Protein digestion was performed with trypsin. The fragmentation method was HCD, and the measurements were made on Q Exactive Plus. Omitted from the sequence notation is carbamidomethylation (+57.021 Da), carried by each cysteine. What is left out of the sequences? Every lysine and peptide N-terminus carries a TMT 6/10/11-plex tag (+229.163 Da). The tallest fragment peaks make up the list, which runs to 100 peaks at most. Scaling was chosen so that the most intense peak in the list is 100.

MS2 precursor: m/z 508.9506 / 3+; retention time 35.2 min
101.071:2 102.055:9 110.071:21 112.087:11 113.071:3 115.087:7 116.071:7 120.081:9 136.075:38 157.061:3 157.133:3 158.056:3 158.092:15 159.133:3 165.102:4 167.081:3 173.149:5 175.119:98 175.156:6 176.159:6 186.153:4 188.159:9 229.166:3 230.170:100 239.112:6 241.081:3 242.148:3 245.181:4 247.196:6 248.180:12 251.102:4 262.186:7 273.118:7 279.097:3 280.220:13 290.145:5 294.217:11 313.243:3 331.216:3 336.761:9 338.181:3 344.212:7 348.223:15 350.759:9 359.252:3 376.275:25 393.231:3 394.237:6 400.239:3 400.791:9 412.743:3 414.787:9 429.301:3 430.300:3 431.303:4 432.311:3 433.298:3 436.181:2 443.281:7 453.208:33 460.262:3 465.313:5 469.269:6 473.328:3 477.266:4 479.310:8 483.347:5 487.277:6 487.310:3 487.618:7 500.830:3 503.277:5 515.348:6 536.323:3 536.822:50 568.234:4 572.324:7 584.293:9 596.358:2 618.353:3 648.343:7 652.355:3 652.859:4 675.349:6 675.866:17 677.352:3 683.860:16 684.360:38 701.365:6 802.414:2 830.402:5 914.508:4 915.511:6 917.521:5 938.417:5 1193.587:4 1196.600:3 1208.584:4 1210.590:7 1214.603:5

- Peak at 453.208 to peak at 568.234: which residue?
  Gap 115.026: aspartate (D), residue mass 115.027.

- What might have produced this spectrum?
  KLQEDYDR
Conf.: 99%
Also possible: none

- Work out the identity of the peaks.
  101.07 Imm-Q, 102.06 Imm-E, 112.09 Imm-R-NH3, 136.08 Imm-Y, 158.09 y1-NH3, 175.12 y1, 230.17 cleaved tag, 273.12 y2-NH3, 290.15 y2, 294.22 b1++, 350.76 b2++, 414.79 b3++, 436.18 y3-NH3, 453.21 y3, 479.31 b4++, 503.28 prec-NH3+++, 536.82 b5++, 568.23 y4, 618.35 b6++, 675.87 b7++, 938.42 y7